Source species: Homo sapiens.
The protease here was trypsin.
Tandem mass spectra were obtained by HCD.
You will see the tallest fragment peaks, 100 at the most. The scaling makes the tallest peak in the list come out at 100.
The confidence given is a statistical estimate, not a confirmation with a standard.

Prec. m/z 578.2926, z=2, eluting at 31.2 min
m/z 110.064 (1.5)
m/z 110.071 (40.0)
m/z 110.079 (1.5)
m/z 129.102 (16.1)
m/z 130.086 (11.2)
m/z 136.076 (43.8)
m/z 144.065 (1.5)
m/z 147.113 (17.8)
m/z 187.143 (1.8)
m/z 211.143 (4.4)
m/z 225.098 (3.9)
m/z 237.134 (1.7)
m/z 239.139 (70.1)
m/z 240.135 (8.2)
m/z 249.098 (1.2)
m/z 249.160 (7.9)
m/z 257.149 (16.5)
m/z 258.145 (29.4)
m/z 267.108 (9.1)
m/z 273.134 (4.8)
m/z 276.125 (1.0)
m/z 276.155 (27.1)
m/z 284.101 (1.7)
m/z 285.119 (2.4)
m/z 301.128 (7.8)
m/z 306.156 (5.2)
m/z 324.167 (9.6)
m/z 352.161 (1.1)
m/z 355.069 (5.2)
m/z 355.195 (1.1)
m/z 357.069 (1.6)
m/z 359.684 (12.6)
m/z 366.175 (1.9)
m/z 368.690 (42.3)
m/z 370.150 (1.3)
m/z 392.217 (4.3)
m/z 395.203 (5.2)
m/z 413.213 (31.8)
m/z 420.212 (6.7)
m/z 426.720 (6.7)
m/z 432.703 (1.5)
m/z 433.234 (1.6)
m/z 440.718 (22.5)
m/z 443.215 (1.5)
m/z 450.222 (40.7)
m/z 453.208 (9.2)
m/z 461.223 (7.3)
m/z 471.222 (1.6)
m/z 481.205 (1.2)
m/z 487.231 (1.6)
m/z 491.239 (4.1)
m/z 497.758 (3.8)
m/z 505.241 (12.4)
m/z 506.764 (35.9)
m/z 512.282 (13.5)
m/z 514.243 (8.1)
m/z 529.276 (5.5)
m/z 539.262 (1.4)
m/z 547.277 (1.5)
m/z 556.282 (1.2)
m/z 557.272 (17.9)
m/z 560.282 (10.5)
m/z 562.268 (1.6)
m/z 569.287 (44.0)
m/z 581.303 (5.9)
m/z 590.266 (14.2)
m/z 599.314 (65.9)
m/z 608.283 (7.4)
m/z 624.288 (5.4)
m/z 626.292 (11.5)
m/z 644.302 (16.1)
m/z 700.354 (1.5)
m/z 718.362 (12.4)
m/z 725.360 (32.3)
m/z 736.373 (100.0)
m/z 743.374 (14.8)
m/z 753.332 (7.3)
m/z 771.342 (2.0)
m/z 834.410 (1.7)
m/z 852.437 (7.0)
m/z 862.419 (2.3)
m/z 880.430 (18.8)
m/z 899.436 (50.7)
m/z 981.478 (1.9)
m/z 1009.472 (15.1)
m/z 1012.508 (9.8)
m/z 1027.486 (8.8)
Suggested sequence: (+42.01)-TLYHSVHEK
Confidence: near certain, 99%
Other contenders: none close
Mods: acetylation on the N-terminus | Molecular formula: C52H78N14O16 | Calculated mass: 1154.5720 Da | Matched intensity: 88% | From protein: Persulfide dioxygenase ETHE1, mitochondrial (ETHE1, O95571) | Organism: Homo sapiens | Neutral mass: 1154.571 Da
Fragment assignments:
  736.373 y6
  239.139 b2-H2O
  599.314 y5
  899.436 y7
  569.287 precursor-H2O 2+
  136.076 imm. Y
  368.690 y6 2+
  450.222 y7 2+
  110.071 imm. H
  506.764 y8 2+
  725.360 b6-H2O
  413.213 y3
  258.145 y2-H2O
  276.155 y2
  440.718 b7 2+
  880.430 b7
  557.272 b4
  147.113 y1
  257.149 b2
  644.302 b5
  129.102 y1-H2O
  1009.472 b8
  743.374 b6
  512.282 y4
  359.684 y6-H2O 2+
  505.241 b8 2+
  718.362 y6-H2O
  626.292 b5-H2O
  130.086 y1-NH3
  324.167 int HSV
  453.208 int SVHE
  267.108 int HE
  301.128 int YH
  461.223 int HSVH
  852.437 a7
  420.212 b3
  581.303 y5-H2O
  529.276 a4
  395.203 y3-H2O
  306.156 int HSV-H2O
  273.134 int YH-CO
  392.217 a3
  225.098 int HS
  497.758 y8-H2O 2+
  862.419 b7-H2O
  981.478 a8
  366.175 int VHE
  237.134 int VH
  487.231 int YHSV
  144.065 b1
  539.262 b4-H2O
  249.098 int HE-H2O